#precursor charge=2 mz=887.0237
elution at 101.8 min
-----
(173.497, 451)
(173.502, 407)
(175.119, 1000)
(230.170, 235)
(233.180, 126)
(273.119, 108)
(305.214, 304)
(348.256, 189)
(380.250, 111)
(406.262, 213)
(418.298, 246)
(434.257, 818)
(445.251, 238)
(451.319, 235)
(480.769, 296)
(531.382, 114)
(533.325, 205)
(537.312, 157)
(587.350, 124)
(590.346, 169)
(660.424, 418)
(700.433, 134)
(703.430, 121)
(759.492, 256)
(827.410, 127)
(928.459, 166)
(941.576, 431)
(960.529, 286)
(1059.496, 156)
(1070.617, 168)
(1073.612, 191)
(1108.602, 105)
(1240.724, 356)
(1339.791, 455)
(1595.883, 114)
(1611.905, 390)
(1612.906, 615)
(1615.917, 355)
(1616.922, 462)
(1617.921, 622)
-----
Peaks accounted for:
175.119: y1 +R
587.350: y5
700.433: y6 +L
941.576: y9 +GAL
1070.617: y10 +E
1240.724: y12 +GL
1339.791: y13 +V
434.257: b1 +[+304.2071]-E
533.325: b2 +V
590.346: b3 +G
703.430: b4 +L
960.529: b7 +EGA
1073.612: b8 +L
273.119: y2-NH3
406.262: a1
305.214: tag ion
Candidates:
1. [+304.2071]-EVGLEGALLALLDR | 0.99
Monoisotopic mass: 1772.0368 Da
Explained intensity: 44%
Bond coverage: 9 of 13
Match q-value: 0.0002
Neutral mass: 1772.033 Da
Order not fixed by the main ion series: G6-A7, A10-D13

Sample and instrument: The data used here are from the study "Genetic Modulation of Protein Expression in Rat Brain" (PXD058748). The sample originates from Rattus norvegicus. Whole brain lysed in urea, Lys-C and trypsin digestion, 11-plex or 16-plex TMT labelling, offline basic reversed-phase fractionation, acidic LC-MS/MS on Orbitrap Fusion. Digestion protease: trypsin. MS/MS on Orbitrap Fusion, fragmentation by HCD.